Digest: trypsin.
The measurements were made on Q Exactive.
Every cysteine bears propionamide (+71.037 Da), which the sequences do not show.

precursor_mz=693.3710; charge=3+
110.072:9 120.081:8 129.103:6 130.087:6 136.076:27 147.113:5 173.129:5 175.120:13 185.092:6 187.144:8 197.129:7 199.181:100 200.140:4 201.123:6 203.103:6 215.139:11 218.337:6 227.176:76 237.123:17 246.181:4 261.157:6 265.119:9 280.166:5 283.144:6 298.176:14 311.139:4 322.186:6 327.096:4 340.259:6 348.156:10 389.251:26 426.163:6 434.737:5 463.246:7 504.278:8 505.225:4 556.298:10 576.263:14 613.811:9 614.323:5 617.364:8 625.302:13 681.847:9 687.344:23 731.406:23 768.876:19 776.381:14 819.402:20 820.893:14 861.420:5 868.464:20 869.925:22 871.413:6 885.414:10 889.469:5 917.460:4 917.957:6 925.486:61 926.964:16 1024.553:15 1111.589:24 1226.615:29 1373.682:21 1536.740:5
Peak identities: 175.12 y1, 389.25 y3, 504.28 y4, 617.36 y5, 731.41 y6, 868.46 y7, 434.74 y7^2, 925.49 y8, 463.25 y8^2, 1024.55 y9, 1111.59 y10, 556.30 y10^2, 1226.62 y11, 613.81 y11^2, 1373.68 y12, 687.34 y12^2, 1536.74 y13, 768.88 y13^2, 819.40 y14^2, 869.93 y15^2, 227.18 b2, 340.26 b3, 861.42 y15-17^2, 917.46 y16-18^2, 917.96 y16-17^2, 199.18 a2, 185.09 TT-18 internal, 187.14 LT-28 internal, 197.13 LT-18 internal, 203.10 TT internal, 215.14 LT internal, 237.12 TY-28 internal, 265.12 TY internal, 283.14 YF-28 internal, 311.14 YF internal, 426.16 YFD internal, 110.07 Imm-H, 120.08 Imm-F, 136.08 Imm-Y
Call: LLLTTYFDSVGHNLDTLR
Confidence: 0.50
Runners-up: LLLTTYFDSVGHNLDTIR (confidence 0.50)
Mass alone cannot separate the I and L versions.
Precursor neutral mass: 2077.091 Da